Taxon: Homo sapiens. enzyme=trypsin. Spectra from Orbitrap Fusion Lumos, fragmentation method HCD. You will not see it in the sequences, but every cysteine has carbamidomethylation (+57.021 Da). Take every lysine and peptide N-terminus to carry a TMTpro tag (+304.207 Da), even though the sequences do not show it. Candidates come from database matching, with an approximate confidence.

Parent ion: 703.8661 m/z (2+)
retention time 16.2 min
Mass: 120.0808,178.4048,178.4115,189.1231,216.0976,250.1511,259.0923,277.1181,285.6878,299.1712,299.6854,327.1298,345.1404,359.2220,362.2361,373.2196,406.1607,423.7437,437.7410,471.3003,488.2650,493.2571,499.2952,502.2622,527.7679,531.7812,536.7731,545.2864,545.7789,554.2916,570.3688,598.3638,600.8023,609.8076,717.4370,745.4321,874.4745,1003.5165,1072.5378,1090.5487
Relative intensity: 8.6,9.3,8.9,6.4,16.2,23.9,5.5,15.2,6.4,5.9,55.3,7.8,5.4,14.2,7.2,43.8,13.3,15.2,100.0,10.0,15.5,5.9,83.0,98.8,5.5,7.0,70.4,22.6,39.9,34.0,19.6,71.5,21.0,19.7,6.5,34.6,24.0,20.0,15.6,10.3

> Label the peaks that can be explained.
y2 = 189.1231; b1 = 362.2361; b2 = 499.2952; b3 = 598.3638; b4 = 745.4321; b5 = 874.4745; b5^2+ = 437.7410; b6 = 1003.5165; b6^2+ = 502.2622; b7 = 1090.5487; b7^2+ = 545.7789; b8^2+ = 609.8076; y3-18 = 299.1712; b6-18^2+ = 493.2571; b7-18 = 1072.5378; b7-18^2+ = 536.7731; b8-18^2+ = 600.8023; a2 = 471.3003; a3 = 570.3688; a4 = 717.4370; internal SQ = 216.0976; internal EE = 259.0923; internal FE = 277.1181; internal ESQ-18 = 327.1298; internal ESQ = 345.1404; internal FEE = 406.1607; imm F = 120.0808

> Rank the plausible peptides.
1. GHVFEESQVA (high, 99%)

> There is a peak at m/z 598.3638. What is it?
m/z: 598.3638 | Ion: b3 | Description: the first 3 residues (GHV), charge 1+

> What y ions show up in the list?
y2.